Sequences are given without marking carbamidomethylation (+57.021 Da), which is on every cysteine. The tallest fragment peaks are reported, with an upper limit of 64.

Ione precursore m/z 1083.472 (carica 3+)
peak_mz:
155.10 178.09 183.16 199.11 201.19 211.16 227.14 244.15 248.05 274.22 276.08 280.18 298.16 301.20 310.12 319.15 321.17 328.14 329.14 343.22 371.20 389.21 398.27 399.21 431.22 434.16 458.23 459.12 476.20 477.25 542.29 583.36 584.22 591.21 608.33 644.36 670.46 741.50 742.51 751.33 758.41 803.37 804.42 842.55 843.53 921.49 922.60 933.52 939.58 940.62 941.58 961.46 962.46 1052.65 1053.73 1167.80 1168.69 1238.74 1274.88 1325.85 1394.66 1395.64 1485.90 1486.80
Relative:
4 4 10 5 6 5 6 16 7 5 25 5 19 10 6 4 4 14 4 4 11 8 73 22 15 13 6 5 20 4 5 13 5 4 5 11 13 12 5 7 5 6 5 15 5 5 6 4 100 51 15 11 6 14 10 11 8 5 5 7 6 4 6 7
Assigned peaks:
* 939.58 = y10
* 398.27 = y4
* 940.62 = y10 iso1
* 276.08 = b2
* 399.21 = y4 iso1
* 476.20 = b4
* 244.15 = y2
* 842.55 = y9
* 1052.65 = y11
* 583.36 = y6
* 670.46 = y7
* 741.50 = y8
* 371.20 = b3-H2O
* 1167.80 = y12
* 301.20 = y3
* 1053.73 = y11 iso1
* 1168.69 = y12 iso1
* 389.21 = b3
* 1325.85 = y14
* 248.05 = a2
* 458.23 = b4-H2O
* 1485.90 = y15
* 803.37 = b7
* 227.14 = y2-NH3
* 922.60 = y10-NH3
* 742.51 = y8 iso1
* 1238.74 = y13
* 843.53 = y9 iso1
* 584.22 = y6 iso1
* 921.49 = y10-H2O
* 477.25 = b4 iso1
ID: DCLSPETPFGECCPICSADLPTASGQPGPK
Estimated confidence: near certain
Other possibilities: nothing close
PTMs: only the fixed ones
Elemental formula: C135H210N36O49S4
Calculated monoisotopic mass: 3247.3930 Da
Cleavages seen: 17 of 29
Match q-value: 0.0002
Order not shown by the fragments: D1-C2, P5-T7, P8-I15, G25-Q26, P29-K30

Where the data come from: The protease here was trypsin. Fragmentation by HCD. Fragment m/z values are accurate only to about 0.5.